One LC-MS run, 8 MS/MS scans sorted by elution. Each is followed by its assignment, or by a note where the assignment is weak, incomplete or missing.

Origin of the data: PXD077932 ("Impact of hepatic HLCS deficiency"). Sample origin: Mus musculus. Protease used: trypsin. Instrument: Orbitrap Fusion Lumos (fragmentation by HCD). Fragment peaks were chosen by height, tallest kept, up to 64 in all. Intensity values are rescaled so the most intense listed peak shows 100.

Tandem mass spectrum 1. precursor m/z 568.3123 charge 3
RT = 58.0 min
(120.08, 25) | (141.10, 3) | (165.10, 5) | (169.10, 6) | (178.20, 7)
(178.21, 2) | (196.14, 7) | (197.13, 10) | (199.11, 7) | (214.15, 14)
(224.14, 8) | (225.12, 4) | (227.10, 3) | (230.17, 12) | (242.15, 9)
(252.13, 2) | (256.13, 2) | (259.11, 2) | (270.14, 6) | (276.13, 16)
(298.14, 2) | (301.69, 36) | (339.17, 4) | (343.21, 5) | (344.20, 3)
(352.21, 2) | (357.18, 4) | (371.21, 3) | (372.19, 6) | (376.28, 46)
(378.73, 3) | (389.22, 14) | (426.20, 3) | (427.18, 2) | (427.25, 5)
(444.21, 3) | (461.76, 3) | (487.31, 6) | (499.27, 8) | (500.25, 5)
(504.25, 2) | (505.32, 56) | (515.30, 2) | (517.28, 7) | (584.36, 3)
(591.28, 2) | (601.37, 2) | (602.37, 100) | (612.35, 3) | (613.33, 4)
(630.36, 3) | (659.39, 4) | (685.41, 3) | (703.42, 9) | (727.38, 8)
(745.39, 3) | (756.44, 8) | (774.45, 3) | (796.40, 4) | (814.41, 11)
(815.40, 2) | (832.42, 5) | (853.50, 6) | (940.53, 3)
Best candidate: QLFQLDSPATPEK[TMT6plex]
Conf.: 99%
Runners-up: none found
PTMs: a TMT 6/10/11-plex tag on K13 | Theoretical neutral mass: 1701.9140 Da | Mass error: +0.6 ppm | Bonds covered: 11 of 12 | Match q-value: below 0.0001 | Source protein: Xanthine dehydrogenase/oxidase (Xdh, Q00519)
Assignments:
(120.08, 25) = imm F | (141.10, 3) = internal-PA-CO | (165.10, 5) = unassigned | (169.10, 6) = internal-PA | (178.20, 7) = unassigned
(178.21, 2) = unassigned | (196.14, 7) = unassigned | (197.13, 10) = unassigned | (199.11, 7) = internal-TP | (214.15, 14) = a2
(224.14, 8) = b2-H2O | (225.12, 4) = b2-NH3 | (227.10, 3) = internal-PE | (230.17, 12) = tag ion | (242.15, 9) = b2
(252.13, 2) = internal-PAT-H2O | (256.13, 2) = internal-SPA | (259.11, 2) = unassigned | (270.14, 6) = internal-PAT | (276.13, 16) = internal-FQ
(298.14, 2) = unassigned | (301.69, 36) = y3++ | (339.17, 4) = unassigned | (343.21, 5) = y4-H2O++ | (344.20, 3) = unassigned
(352.21, 2) = y4++ | (357.18, 4) = internal-QLD | (371.21, 3) = b3-H2O | (372.19, 6) = b3-NH3 | (376.28, 46) = y1
(378.73, 3) = y5-H2O++ | (389.22, 14) = b3 | (426.20, 3) = unassigned | (427.18, 2) = unassigned | (427.25, 5) = y6-H2O++
(444.21, 3) = internal-QLDS | (461.76, 3) = unassigned | (487.31, 6) = y2-H2O | (499.27, 8) = b4-H2O | (500.25, 5) = b4-NH3
(504.25, 2) = internal-FQLD | (505.32, 56) = y2 | (515.30, 2) = unassigned | (517.28, 7) = b4 | (584.36, 3) = y3-H2O
(591.28, 2) = unassigned | (601.37, 2) = unassigned | (602.37, 100) = y3 | (612.35, 3) = b5-H2O | (613.33, 4) = b5-NH3
(630.36, 3) = b5 | (659.39, 4) = unassigned | (685.41, 3) = y4-H2O | (703.42, 9) = y4 | (727.38, 8) = b6-H2O
(745.39, 3) = b6 | (756.44, 8) = y5-H2O | (774.45, 3) = y5 | (796.40, 4) = unassigned | (814.41, 11) = b7-H2O
(815.40, 2) = b7-NH3 | (832.42, 5) = b7 | (853.50, 6) = y6-H2O | (940.53, 3) = y7-H2O

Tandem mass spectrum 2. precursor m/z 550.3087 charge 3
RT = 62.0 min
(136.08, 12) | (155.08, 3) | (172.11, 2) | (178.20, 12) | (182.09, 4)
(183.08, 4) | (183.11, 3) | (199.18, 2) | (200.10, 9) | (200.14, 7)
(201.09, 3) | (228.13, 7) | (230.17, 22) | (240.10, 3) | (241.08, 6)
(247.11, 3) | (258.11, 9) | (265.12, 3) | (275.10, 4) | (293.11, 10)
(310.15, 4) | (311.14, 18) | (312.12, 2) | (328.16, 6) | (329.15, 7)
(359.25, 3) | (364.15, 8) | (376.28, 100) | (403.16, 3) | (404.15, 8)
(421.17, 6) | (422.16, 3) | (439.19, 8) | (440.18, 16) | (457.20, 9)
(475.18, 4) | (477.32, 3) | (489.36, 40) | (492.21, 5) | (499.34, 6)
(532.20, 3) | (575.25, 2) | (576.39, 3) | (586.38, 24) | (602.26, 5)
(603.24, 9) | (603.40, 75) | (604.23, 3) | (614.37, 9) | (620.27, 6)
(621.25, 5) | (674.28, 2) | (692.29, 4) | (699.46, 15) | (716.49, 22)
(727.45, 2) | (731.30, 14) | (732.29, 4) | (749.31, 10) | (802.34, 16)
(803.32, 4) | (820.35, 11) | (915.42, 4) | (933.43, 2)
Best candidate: QAQEYEALLNIK[TMT6plex]
Conf.: 99%
Runners-up: none found
PTMs: a TMT 6/10/11-plex tag on K12 | Theoretical neutral mass: 1647.9035 Da | Mass error: +0.5 ppm | Bonds covered: 10 of 11 | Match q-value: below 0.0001 | Source protein: Keratin, type I cytoskeletal 18 (Krt18, P05784)
Assignments:
(136.08, 12) = imm Y | (155.08, 3) = unassigned | (172.11, 2) = a2 | (178.20, 12) = unassigned | (182.09, 4) = b2-H2O
(183.08, 4) = b2-NH3 | (183.11, 3) = unassigned | (199.18, 2) = unassigned | (200.10, 9) = b2 | (200.14, 7) = internal-LN-CO
(201.09, 3) = internal-EA | (228.13, 7) = internal-LN | (230.17, 22) = tag ion | (240.10, 3) = internal-QE-H2O | (241.08, 6) = unassigned
(247.11, 3) = unassigned | (258.11, 9) = internal-QE | (265.12, 3) = internal-EY-CO | (275.10, 4) = internal-EY-H2O | (293.11, 10) = internal-EY
(310.15, 4) = b3-H2O | (311.14, 18) = b3-NH3 | (312.12, 2) = unassigned | (328.16, 6) = b3 | (329.15, 7) = internal-AQE
(359.25, 3) = y1-NH3 | (364.15, 8) = internal-YEA | (376.28, 100) = y1 | (403.16, 3) = internal-QEY-H2O | (404.15, 8) = internal-EYE-H2O
(421.17, 6) = internal-QEY | (422.16, 3) = internal-EYE | (439.19, 8) = b4-H2O | (440.18, 16) = b4-NH3 | (457.20, 9) = b4
(475.18, 4) = unassigned | (477.32, 3) = unassigned | (489.36, 40) = y2 | (492.21, 5) = internal-AQEY | (499.34, 6) = unassigned
(532.20, 3) = unassigned | (575.25, 2) = unassigned | (576.39, 3) = unassigned | (586.38, 24) = y3-NH3 | (602.26, 5) = b5-H2O
(603.24, 9) = b5-NH3 | (603.40, 75) = y3 | (604.23, 3) = unassigned | (614.37, 9) = unassigned | (620.27, 6) = b5
(621.25, 5) = unassigned | (674.28, 2) = unassigned | (692.29, 4) = unassigned | (699.46, 15) = y4-NH3 | (716.49, 22) = y4
(727.45, 2) = unassigned | (731.30, 14) = b6-H2O | (732.29, 4) = b6-NH3 | (749.31, 10) = b6 | (802.34, 16) = b7-H2O
(803.32, 4) = b7-NH3 | (820.35, 11) = b7 | (915.42, 4) = b8-H2O | (933.43, 2) = b8

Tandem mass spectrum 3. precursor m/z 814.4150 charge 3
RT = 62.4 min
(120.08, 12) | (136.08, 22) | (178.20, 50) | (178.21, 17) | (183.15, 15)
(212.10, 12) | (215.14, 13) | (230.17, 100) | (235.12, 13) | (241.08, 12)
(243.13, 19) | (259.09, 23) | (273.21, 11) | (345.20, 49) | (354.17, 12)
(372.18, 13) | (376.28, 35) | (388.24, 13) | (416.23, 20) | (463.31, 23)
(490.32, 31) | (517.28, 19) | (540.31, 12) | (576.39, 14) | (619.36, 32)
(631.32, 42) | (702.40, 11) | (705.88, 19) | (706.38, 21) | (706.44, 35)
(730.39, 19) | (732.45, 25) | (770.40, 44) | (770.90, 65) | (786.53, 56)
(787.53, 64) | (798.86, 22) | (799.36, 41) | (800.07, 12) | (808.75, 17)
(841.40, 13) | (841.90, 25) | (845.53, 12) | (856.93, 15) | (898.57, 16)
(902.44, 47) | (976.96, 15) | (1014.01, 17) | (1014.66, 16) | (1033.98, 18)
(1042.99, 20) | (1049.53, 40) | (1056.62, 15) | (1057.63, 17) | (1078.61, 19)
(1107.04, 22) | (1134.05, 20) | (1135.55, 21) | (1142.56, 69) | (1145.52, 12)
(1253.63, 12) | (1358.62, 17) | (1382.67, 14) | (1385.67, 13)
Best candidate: no peptide assigned

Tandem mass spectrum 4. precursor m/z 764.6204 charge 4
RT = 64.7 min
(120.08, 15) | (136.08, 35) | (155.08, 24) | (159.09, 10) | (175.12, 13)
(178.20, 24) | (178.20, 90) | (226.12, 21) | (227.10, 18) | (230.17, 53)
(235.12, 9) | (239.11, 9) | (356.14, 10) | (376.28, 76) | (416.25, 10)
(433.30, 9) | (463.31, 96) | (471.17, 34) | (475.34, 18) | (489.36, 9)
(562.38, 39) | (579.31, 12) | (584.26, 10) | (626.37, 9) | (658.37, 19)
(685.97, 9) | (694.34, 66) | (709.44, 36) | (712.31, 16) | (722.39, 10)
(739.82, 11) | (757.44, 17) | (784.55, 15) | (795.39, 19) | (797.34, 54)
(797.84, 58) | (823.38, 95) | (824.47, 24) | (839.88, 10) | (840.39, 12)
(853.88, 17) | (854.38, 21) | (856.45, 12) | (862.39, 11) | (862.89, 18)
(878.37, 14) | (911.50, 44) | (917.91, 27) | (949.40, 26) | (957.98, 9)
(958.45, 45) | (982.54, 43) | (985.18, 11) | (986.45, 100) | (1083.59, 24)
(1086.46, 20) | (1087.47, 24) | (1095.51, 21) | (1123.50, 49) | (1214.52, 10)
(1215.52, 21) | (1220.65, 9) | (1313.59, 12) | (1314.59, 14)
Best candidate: [TMT6plex]-WYDEYHPEEDLQHTASDFVSK[TMT6plex] as its M+1 isotope
Conf.: 99%
Runners-up: none found
PTMs: a TMT 6/10/11-plex tag on the N-terminus and a TMT 6/10/11-plex tag on K21 | Theoretical neutral mass: 3053.4449 Da | Bonds covered: 18 of 20 | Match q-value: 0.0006 | Source protein: Peroxisomal targeting signal 1 receptor (Pex5, O09012)
Assignments:
(120.08, 15) = imm F | (136.08, 35) = imm Y | (155.08, 24) = unassigned | (159.09, 10) = imm W | (175.12, 13) = unassigned
(178.20, 24) = unassigned | (178.20, 90) = unassigned | (226.12, 21) = unassigned | (227.10, 18) = internal-PE | (230.17, 53) = tag ion
(235.12, 9) = internal-HP | (239.11, 9) = internal-HT | (356.14, 10) = internal-PEE | (376.28, 76) = y1 | (416.25, 10) = b1
(433.30, 9) = unassigned | (463.31, 96) = y2 | (471.17, 34) = internal-PEED | (475.34, 18) = unassigned | (489.36, 9) = unassigned
(562.38, 39) = y3 | (579.31, 12) = b2 | (584.26, 10) = internal-PEEDL | (626.37, 9) = unassigned | (658.37, 19) = unassigned
(685.97, 9) = unassigned | (694.34, 66) = b3 | (709.44, 36) = y4 | (712.31, 16) = internal-PEEDLQ | (722.39, 10) = y11-H2O++
(739.82, 11) = b9++ | (757.44, 17) = unassigned | (784.55, 15) = unassigned | (795.39, 19) = a4 | (797.34, 54) = b10++
(797.84, 58) = b10++ isotope | (823.38, 95) = b4 | (824.47, 24) = y5 | (839.88, 10) = unassigned | (840.39, 12) = unassigned
(853.88, 17) = b11++ | (854.38, 21) = b11++ isotope | (856.45, 12) = unassigned | (862.39, 11) = unassigned | (862.89, 18) = unassigned
(878.37, 14) = unassigned | (911.50, 44) = y6 | (917.91, 27) = b12++ | (949.40, 26) = unassigned | (957.98, 9) = y15-NH3++
(958.45, 45) = a5 | (982.54, 43) = y7 | (985.18, 11) = unassigned | (986.45, 100) = b5 | (1083.59, 24) = y8
(1086.46, 20) = unassigned | (1087.47, 24) = unassigned | (1095.51, 21) = a6 | (1123.50, 49) = b6 | (1214.52, 10) = unassigned
(1215.52, 21) = unassigned | (1220.65, 9) = y9 | (1313.59, 12) = unassigned | (1314.59, 14) = unassigned

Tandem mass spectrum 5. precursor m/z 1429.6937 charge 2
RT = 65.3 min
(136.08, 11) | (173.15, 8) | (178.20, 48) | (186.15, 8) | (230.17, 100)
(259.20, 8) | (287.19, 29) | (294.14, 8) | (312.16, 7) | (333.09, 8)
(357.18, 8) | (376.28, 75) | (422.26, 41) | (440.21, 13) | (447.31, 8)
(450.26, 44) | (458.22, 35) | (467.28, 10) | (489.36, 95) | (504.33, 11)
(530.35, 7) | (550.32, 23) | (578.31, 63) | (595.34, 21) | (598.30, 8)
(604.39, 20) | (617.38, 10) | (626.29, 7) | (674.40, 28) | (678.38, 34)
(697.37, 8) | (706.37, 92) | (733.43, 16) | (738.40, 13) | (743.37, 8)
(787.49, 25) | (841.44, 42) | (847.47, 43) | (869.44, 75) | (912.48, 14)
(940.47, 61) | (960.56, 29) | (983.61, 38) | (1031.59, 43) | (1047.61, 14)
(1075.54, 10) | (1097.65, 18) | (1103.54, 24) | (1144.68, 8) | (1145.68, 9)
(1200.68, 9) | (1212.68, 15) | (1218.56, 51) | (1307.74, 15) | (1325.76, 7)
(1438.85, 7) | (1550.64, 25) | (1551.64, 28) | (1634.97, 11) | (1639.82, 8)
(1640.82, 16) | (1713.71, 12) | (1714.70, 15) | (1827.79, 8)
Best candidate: [TMT6plex]-GYQQYAYDGC[Carbamidomethyl]DYIALNEDLK[TMT6plex] as its M+1 isotope
Conf.: 99%
Runners-up: none found
PTMs: a TMT 6/10/11-plex tag on the N-terminus, carbamidomethylation on C10 and a TMT 6/10/11-plex tag on K20 | Theoretical neutral mass: 2856.3682 Da | Bonds covered: 17 of 19 | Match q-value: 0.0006
Assignments:
(136.08, 11) = imm Y | (173.15, 8) = unassigned | (178.20, 48) = unassigned | (186.15, 8) = unassigned | (230.17, 100) = tag ion
(259.20, 8) = a1 | (287.19, 29) = b1 | (294.14, 8) = unassigned | (312.16, 7) = unassigned | (333.09, 8) = internal-DGC[Carbamidomethyl]
(357.18, 8) = internal-LNE | (376.28, 75) = y1 | (422.26, 41) = a2 | (440.21, 13) = unassigned | (447.31, 8) = unassigned
(450.26, 44) = b2 | (458.22, 35) = unassigned | (467.28, 10) = unassigned | (489.36, 95) = y2 | (504.33, 11) = unassigned
(530.35, 7) = unassigned | (550.32, 23) = a3 | (578.31, 63) = b3 | (595.34, 21) = unassigned | (598.30, 8) = unassigned
(604.39, 20) = y3 | (617.38, 10) = unassigned | (626.29, 7) = unassigned | (674.40, 28) = unassigned | (678.38, 34) = a4
(697.37, 8) = unassigned | (706.37, 92) = b4 | (733.43, 16) = y4 | (738.40, 13) = unassigned | (743.37, 8) = unassigned
(787.49, 25) = unassigned | (841.44, 42) = a5 | (847.47, 43) = y5 | (869.44, 75) = b5 | (912.48, 14) = a6
(940.47, 61) = b6 | (960.56, 29) = y6 | (983.61, 38) = unassigned | (1031.59, 43) = y7 | (1047.61, 14) = unassigned
(1075.54, 10) = a7 | (1097.65, 18) = unassigned | (1103.54, 24) = b7 | (1144.68, 8) = y8 | (1145.68, 9) = y8 isotope
(1200.68, 9) = unassigned | (1212.68, 15) = unassigned | (1218.56, 51) = b8 | (1307.74, 15) = y9 | (1325.76, 7) = unassigned
(1438.85, 7) = unassigned | (1550.64, 25) = b11 | (1551.64, 28) = b11 isotope | (1634.97, 11) = unassigned | (1639.82, 8) = y12
(1640.82, 16) = y12 isotope | (1713.71, 12) = b12 | (1714.70, 15) = b12 isotope | (1827.79, 8) = unassigned

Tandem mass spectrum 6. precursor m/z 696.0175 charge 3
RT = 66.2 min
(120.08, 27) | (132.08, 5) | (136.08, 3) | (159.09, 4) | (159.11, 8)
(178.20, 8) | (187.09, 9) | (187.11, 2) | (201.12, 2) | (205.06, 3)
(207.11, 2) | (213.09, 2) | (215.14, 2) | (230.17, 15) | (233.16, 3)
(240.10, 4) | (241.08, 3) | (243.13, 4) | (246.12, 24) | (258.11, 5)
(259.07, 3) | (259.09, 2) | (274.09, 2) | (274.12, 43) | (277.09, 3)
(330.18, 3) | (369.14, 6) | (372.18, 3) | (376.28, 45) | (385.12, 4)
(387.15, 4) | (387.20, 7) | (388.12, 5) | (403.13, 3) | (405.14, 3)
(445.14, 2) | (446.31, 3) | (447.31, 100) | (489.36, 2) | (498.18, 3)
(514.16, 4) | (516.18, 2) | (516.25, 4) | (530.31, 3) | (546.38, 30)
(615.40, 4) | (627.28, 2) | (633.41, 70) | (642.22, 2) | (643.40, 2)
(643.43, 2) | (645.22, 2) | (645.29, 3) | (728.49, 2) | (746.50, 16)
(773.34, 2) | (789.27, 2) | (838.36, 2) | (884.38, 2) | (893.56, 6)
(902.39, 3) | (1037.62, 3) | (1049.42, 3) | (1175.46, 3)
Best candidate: SWIEEQEM[Oxidation]GSFLSVAK[TMT6plex]
Conf.: 99%
Runners-up: none found
PTMs: oxidation on M8 and a TMT 6/10/11-plex tag on K16 | Theoretical neutral mass: 2085.0291 Da | Mass error: +0.7 ppm | Bonds covered: 13 of 15 | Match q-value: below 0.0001 | Source protein: Cytosol aminopeptidase (Lap3, Q9CPY7)
Assignments:
(120.08, 27) = imm F | (132.08, 5) = unassigned | (136.08, 3) = unassigned | (159.09, 4) = imm W | (159.11, 8) = internal-SV-CO
(178.20, 8) = unassigned | (187.09, 9) = unassigned | (187.11, 2) = internal-SV | (201.12, 2) = internal-LS | (205.06, 3) = internal-M[Oxidation]G
(207.11, 2) = unassigned | (213.09, 2) = unassigned | (215.14, 2) = internal-IE-CO | (230.17, 15) = tag ion | (233.16, 3) = unassigned
(240.10, 4) = internal-EQ-H2O | (241.08, 3) = internal-EE-H2O | (243.13, 4) = internal-IE | (246.12, 24) = a2 | (258.11, 5) = internal-EQ
(259.07, 3) = internal-EM[Oxidation]-H2O | (259.09, 2) = internal-EE | (274.09, 2) = unassigned | (274.12, 43) = b2 | (277.09, 3) = internal-EM[Oxidation]
(330.18, 3) = unassigned | (369.14, 6) = internal-EEQ-H2O | (372.18, 3) = internal-IEE | (376.28, 45) = y1 | (385.12, 4) = unassigned
(387.15, 4) = internal-EEQ | (387.20, 7) = b3 | (388.12, 5) = unassigned | (403.13, 3) = unassigned | (405.14, 3) = internal-QEM[Oxidation]
(445.14, 2) = unassigned | (446.31, 3) = unassigned | (447.31, 100) = y2 | (489.36, 2) = unassigned | (498.18, 3) = unassigned
(514.16, 4) = unassigned | (516.18, 2) = unassigned | (516.25, 4) = b4 | (530.31, 3) = unassigned | (546.38, 30) = y3
(615.40, 4) = y4-H2O | (627.28, 2) = b5-H2O | (633.41, 70) = y4 | (642.22, 2) = unassigned | (643.40, 2) = unassigned
(643.43, 2) = unassigned | (645.22, 2) = unassigned | (645.29, 3) = b5 | (728.49, 2) = y5-H2O | (746.50, 16) = y5
(773.34, 2) = b6 | (789.27, 2) = unassigned | (838.36, 2) = unassigned | (884.38, 2) = b7-H2O | (893.56, 6) = y6
(902.39, 3) = b7 | (1037.62, 3) = y8 | (1049.42, 3) = b8 | (1175.46, 3) = b10-H2O

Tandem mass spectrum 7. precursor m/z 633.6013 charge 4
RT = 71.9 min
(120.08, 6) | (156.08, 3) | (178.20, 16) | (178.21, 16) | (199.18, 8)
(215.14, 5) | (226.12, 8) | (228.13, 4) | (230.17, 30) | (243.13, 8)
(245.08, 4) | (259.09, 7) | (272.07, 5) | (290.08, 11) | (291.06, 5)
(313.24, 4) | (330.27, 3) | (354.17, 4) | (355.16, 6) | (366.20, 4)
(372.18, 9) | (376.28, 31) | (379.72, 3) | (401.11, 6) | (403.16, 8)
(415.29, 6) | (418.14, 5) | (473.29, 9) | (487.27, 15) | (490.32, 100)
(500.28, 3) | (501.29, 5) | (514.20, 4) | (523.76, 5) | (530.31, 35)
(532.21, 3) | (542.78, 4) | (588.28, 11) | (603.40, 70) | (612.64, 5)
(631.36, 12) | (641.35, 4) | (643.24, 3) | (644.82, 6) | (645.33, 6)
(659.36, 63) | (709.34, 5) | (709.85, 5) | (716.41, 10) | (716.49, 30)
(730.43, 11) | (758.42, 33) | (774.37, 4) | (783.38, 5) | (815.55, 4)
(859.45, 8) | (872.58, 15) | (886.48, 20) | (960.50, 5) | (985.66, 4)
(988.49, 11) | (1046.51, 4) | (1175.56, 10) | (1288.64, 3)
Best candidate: K[TMT6plex]GDEVQC[Carbamidomethyl]EIEELGVIINK[TMT6plex]
Conf.: 98%
Runners-up: none found
PTMs: a TMT 6/10/11-plex tag on K1, carbamidomethylation on C7 and a TMT 6/10/11-plex tag on K18 | Theoretical neutral mass: 2530.3718 Da | Mass error: +1.7 ppm | Bonds covered: 16 of 17 | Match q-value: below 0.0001 | Source protein: Oxaloacetate tautomerase Fahd2a, mitochondrial (Fahd2a, Q3TC72)
Assignments:
(120.08, 6) = unassigned | (156.08, 3) = unassigned | (178.20, 16) = unassigned | (178.21, 16) = unassigned | (199.18, 8) = unassigned
(215.14, 5) = internal-EI-CO | (226.12, 8) = unassigned | (228.13, 4) = internal-VQ | (230.17, 30) = tag ion | (243.13, 8) = internal-EI
(245.08, 4) = internal-DE | (259.09, 7) = internal-EE | (272.07, 5) = internal-C[Carbamidomethyl]E-H2O | (290.08, 11) = internal-C[Carbamidomethyl]E | (291.06, 5) = unassigned
(313.24, 4) = unassigned | (330.27, 3) = a1 | (354.17, 4) = internal-EIE-H2O | (355.16, 6) = unassigned | (366.20, 4) = unassigned
(372.18, 9) = internal-EIE | (376.28, 31) = y1 | (379.72, 3) = b5++ | (401.11, 6) = unassigned | (403.16, 8) = internal-C[Carbamidomethyl]EI
(415.29, 6) = b2 | (418.14, 5) = internal-QC[Carbamidomethyl]E | (473.29, 9) = y2-NH3 | (487.27, 15) = unassigned | (490.32, 100) = y2
(500.28, 3) = unassigned | (501.29, 5) = unassigned | (514.20, 4) = unassigned | (523.76, 5) = b7++ | (530.31, 35) = b3
(532.21, 3) = internal-C[Carbamidomethyl]EIE | (542.78, 4) = unassigned | (588.28, 11) = b8++ | (603.40, 70) = y3 | (612.64, 5) = unassigned
(631.36, 12) = a4 | (641.35, 4) = b4-H2O | (643.24, 3) = unassigned | (644.82, 6) = b9++ | (645.33, 6) = b9++ isotope
(659.36, 63) = b4 | (709.34, 5) = b10++ | (709.85, 5) = b10++ isotope | (716.41, 10) = unassigned | (716.49, 30) = y4
(730.43, 11) = a5 | (758.42, 33) = b5 | (774.37, 4) = unassigned | (783.38, 5) = unassigned | (815.55, 4) = y5
(859.45, 8) = unassigned | (872.58, 15) = y6 | (886.48, 20) = b6 | (960.50, 5) = unassigned | (985.66, 4) = y7
(988.49, 11) = unassigned | (1046.51, 4) = b7 | (1175.56, 10) = b8 | (1288.64, 3) = b9

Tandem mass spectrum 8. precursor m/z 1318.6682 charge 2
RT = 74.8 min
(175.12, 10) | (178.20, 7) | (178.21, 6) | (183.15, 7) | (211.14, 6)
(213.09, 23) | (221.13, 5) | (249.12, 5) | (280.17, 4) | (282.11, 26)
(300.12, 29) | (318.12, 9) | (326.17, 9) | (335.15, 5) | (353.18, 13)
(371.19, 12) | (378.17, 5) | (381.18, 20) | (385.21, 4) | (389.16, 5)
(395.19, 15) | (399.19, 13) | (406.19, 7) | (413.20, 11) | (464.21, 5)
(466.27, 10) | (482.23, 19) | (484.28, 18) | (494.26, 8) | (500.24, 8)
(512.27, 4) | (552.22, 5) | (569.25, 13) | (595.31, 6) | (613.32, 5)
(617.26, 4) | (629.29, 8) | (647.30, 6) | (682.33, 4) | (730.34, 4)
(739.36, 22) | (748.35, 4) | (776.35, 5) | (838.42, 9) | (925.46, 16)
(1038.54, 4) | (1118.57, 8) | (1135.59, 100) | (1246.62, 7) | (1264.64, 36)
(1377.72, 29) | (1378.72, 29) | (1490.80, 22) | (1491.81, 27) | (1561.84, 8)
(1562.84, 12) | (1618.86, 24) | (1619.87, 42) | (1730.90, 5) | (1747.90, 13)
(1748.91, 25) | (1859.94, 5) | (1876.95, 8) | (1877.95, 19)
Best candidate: LPDSVTFEEGALIEPLSVGIYAC[Carbamidomethyl]R
Conf.: 99%
Runners-up: none found
PTMs: carbamidomethylation on C23 | Theoretical neutral mass: 2635.3204 Da | Mass error: +0.6 ppm | Bonds covered: 22 of 23 | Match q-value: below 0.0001 | Source protein: Sorbitol dehydrogenase (Sord, Q64442)
Assignments:
(175.12, 10) = y1 | (178.20, 7) = unassigned | (178.21, 6) = unassigned | (183.15, 7) = a2 | (211.14, 6) = b2
(213.09, 23) = internal-PD | (221.13, 5) = internal-TF-CO | (249.12, 5) = internal-TF | (280.17, 4) = unassigned | (282.11, 26) = internal-PDS-H2O
(300.12, 29) = internal-PDS | (318.12, 9) = y2-NH3 | (326.17, 9) = b3 | (335.15, 5) = y2 | (353.18, 13) = unassigned
(371.19, 12) = internal-EGAL | (378.17, 5) = internal-TFE | (381.18, 20) = unassigned | (385.21, 4) = a4 | (389.16, 5) = y3-NH3
(395.19, 15) = b4-H2O | (399.19, 13) = internal-PDSV | (406.19, 7) = y3 | (413.20, 11) = b4 | (464.21, 5) = unassigned
(466.27, 10) = unassigned | (482.23, 19) = unassigned | (484.28, 18) = a5 | (494.26, 8) = b5-H2O | (500.24, 8) = internal-PDSVT
(512.27, 4) = b5 | (552.22, 5) = y4-NH3 | (569.25, 13) = y4 | (595.31, 6) = b6-H2O | (613.32, 5) = b6
(617.26, 4) = unassigned | (629.29, 8) = unassigned | (647.30, 6) = internal-PDSVTF | (682.33, 4) = y5 | (730.34, 4) = unassigned
(739.36, 22) = y6 | (748.35, 4) = unassigned | (776.35, 5) = unassigned | (838.42, 9) = y7 | (925.46, 16) = y8
(1038.54, 4) = y9 | (1118.57, 8) = y10-NH3 | (1135.59, 100) = y10 | (1246.62, 7) = y11-H2O | (1264.64, 36) = y11
(1377.72, 29) = y12 | (1378.72, 29) = y12 isotope | (1490.80, 22) = y13 | (1491.81, 27) = y13 isotope | (1561.84, 8) = y14
(1562.84, 12) = y14 isotope | (1618.86, 24) = y15 | (1619.87, 42) = y15 isotope | (1730.90, 5) = unassigned | (1747.90, 13) = y16
(1748.91, 25) = y16 isotope | (1859.94, 5) = unassigned | (1876.95, 8) = y17 | (1877.95, 19) = unassigned